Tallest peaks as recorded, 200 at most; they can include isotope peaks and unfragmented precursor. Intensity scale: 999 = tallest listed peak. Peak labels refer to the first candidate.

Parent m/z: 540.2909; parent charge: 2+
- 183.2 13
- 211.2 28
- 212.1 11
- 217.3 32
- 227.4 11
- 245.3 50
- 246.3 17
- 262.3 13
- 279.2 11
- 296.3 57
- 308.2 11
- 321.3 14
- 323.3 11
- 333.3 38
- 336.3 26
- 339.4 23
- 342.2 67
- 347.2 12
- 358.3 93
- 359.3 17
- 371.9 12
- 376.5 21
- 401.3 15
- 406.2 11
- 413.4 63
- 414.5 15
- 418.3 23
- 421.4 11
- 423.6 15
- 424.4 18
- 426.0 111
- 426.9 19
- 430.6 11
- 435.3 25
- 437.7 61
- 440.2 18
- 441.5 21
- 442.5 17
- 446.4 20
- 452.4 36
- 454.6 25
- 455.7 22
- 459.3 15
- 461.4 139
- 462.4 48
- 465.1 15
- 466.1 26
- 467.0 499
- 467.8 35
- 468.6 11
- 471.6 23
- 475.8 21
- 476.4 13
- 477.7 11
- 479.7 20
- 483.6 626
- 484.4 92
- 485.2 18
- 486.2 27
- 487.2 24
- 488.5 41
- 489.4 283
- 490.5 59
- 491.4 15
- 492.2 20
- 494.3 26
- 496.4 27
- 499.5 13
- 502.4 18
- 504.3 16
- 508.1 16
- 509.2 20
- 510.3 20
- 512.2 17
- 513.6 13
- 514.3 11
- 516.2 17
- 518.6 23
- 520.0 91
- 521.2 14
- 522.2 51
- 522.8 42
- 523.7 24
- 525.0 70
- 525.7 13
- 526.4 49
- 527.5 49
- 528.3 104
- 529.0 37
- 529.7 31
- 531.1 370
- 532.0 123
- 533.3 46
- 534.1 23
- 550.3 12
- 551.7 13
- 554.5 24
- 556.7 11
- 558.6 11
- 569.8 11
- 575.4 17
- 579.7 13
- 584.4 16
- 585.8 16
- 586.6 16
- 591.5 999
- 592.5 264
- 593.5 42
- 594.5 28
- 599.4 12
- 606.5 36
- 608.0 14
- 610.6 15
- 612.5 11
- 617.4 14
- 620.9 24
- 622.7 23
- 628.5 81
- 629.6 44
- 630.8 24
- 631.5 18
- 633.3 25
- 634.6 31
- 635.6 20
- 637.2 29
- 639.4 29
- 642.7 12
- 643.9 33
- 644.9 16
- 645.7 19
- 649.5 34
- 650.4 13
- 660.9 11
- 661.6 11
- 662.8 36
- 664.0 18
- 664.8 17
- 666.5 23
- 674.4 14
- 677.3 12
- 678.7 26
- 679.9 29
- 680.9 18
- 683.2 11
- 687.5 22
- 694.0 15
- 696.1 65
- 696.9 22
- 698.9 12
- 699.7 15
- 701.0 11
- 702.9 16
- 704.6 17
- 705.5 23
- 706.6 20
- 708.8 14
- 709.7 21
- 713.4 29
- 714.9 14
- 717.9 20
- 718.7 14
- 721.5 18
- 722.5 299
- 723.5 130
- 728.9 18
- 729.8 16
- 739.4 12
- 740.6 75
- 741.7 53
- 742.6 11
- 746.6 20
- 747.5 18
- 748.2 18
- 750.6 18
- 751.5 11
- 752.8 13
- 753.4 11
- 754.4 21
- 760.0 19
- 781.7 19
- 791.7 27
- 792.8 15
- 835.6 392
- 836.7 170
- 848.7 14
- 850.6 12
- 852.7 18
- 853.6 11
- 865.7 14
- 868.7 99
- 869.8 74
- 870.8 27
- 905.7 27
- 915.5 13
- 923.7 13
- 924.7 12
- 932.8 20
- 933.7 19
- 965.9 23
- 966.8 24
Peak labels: a2+ (217.3) | b2+ (245.3) | b3+ (358.3) | b3+ iso1 (359.3) | a4+ (461.4) | y8++ (467.0) | b4+ (489.4) | b4+ iso1 (490.5) | y4+ (494.3) | p-H2O++ (531.1) | y5+ (591.5) | y5+ iso1 (592.5) | y6+ (722.5) | y6+ iso1 (723.5) | y7+ (835.6) | y7+ iso1 (836.7)
Match: FPLMPFTAR
Estimated confidence: fairly confident
PTMs: none; Formula: C52H78N12O11S; Precursor error: +3.6 ppm; Intensity explained: 42%; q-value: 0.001; Measured neutral mass: 1078.567 Da; Residues whose order the peaks leave open: F6-R9

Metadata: The analysed material came from Selaginella moellendorffii. The sample: run type: fraction series; material: green tissue; extract: native protein extract, size exclusion chromatography; fraction: SEC fraction 20. The protease here was trypsin. Instrument of acquisition: Orbitrap Fusion Lumos. Fragment m/z values are accurate only to about 0.5.